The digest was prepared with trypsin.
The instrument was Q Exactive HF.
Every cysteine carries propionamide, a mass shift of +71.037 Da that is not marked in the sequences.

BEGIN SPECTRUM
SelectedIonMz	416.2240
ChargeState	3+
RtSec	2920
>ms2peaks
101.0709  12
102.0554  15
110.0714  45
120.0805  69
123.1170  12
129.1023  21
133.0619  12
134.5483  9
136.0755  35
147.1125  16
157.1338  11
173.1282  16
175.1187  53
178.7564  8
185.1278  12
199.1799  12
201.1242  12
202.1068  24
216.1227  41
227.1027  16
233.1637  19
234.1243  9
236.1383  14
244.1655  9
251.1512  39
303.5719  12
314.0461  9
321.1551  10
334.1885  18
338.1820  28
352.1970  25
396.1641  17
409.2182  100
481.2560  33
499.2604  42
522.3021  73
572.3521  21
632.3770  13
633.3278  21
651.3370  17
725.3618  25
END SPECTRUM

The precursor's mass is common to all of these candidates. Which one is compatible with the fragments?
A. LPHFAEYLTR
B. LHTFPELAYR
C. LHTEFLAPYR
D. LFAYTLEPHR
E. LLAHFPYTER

B fits best.

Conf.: confident
Fragment matches: 409.2182 (y3), 522.3021 (y4), 120.0805 (F immonium), 175.1187 (y1), 110.0714 (H immonium), 499.2604 (b4), 251.1512 (b2), 136.0755 (Y immonium), 481.2560 (b4-H2O), 338.1820 (y2), 352.1970 (b3), 725.3618 (b6), 633.3278 (y5-H2O), 334.1885 (b3-H2O), 651.3370 (y5), 227.1027 (int. PE), 102.0554 (E immonium), 185.1278 (int. LA), 157.1338 (int. LA-CO), 321.1551 (y2-NH3)